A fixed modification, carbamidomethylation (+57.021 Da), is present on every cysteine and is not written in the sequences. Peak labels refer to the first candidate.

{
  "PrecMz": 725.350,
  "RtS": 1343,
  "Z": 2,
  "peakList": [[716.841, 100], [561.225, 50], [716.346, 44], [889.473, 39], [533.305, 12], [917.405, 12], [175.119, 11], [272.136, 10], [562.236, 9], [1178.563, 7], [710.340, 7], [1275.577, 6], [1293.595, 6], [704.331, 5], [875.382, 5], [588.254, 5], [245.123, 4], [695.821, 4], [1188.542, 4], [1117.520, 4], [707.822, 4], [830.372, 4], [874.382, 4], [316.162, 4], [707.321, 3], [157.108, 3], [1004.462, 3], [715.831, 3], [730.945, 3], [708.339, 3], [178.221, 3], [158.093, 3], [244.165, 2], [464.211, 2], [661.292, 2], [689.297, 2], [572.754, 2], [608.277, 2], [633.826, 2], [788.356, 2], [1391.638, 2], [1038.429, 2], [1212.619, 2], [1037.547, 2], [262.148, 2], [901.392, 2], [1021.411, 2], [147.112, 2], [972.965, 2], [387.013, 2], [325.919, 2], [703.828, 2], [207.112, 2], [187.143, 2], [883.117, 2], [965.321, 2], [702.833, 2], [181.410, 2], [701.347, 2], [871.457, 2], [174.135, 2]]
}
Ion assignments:
175.12	y1
262.15	y2
533.31	y5
889.47	y8
1178.56	y11
1293.60	y12
272.14	b2
561.23	b5
689.30	b6
788.36	b7
917.41	b8
1117.52	b10
1188.54	b11
1275.58	b12
157.11	y1-H2O
158.09	y1-NH3
245.12	y2-NH3
316.16	y3-NH3
871.46	y8-H2O
661.29	a6
716.35	prec-H2O++
716.84	prec-NH3++
Candidates, best first:
1. RDSSDQVESLASR	99%
Mods: none; Calculated mass: 1448.6855 Da

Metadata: The sample: run type: standard. How were the ions fragmented? By HCD. Origin: chemical peptide synthesis.